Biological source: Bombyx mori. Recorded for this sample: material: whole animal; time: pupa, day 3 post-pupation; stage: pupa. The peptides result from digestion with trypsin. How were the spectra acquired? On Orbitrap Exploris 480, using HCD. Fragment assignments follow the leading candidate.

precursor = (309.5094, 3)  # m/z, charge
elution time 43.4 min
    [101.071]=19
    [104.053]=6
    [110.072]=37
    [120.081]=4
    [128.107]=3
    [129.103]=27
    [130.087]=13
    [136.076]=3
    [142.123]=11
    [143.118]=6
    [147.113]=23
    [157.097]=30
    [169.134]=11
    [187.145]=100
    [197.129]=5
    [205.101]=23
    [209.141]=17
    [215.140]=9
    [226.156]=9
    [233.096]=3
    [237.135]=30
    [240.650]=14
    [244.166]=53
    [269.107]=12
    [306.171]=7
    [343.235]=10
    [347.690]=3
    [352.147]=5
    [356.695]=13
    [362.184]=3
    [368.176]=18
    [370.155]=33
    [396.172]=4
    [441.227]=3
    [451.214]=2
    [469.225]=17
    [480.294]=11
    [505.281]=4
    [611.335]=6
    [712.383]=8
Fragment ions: y1 +K at 147.113; y2 +P at 244.166; y3 +V at 343.235; y4 +H at 480.294; y4 2+ at 240.650; y5 +M at 611.335; y5 2+ at 306.171; y6 +T at 712.383; y6 2+ at 356.695; b2 +TI at 215.140; y1-H2O at 129.103; y1-NH3 at 130.087; y2-H2O at 226.156; y6-H2O 2+ at 347.690; b2-H2O at 197.129; a2 at 187.145; internal TM-CO at 205.101; internal HV-CO at 209.141; internal TM at 233.096; internal HV at 237.135; internal MH at 269.107; internal TMH-H2O at 352.147; internal MHV at 368.176; internal TMH at 370.155; internal TMHV at 469.225; immonium M at 104.053; immonium H at 110.072
Candidates, best first:
- TITMHVPK, probability 99%
Modified residues: none
Chemical formula: C41H71N11O11S
Calculated monoisotopic mass: 925.5055 Da
Precursor error: +0.9 ppm
Backbone bonds with an ion: 6 of 7
Precursor neutral mass: 925.506 Da
Order not shown by the fragments: T1-I2